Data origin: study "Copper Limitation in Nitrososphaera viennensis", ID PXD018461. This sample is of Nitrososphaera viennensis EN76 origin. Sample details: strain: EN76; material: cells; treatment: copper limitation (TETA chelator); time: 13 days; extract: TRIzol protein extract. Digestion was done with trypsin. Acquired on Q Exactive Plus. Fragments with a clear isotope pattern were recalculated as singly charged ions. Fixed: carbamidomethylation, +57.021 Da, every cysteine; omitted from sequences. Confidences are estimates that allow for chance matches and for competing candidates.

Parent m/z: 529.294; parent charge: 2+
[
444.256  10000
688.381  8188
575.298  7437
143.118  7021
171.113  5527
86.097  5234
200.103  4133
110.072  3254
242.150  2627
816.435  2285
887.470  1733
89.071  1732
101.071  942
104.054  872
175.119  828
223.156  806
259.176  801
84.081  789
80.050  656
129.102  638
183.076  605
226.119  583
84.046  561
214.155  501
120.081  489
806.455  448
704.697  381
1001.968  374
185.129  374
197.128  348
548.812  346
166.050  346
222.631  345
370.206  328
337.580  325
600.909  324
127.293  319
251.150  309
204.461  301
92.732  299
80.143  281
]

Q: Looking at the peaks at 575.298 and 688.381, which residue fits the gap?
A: The difference is 113.083, which corresponds to leucine or isoleucine (L/I), residue mass 113.084.

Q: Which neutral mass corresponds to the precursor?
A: Subtract 1.00728 from the m/z and multiply the result by 2: 1056.573 Da.

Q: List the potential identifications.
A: GLAQLMPATR (0.99)

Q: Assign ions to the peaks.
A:
444.26  y_4
688.38  y_6
575.30  y_5
143.12  a_2
171.11  b_2
86.10  immonium L/I
200.10  internal-AQ
242.15  b_3
816.44  y_7
887.47  y_8
101.07  immonium Q
104.05  immonium M
175.12  y_1
84.05  immonium Q-17
214.16  a_3
185.13  internal-LA
370.21  b_4

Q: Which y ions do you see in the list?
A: y1, y4, y5, y6, y7 and y8.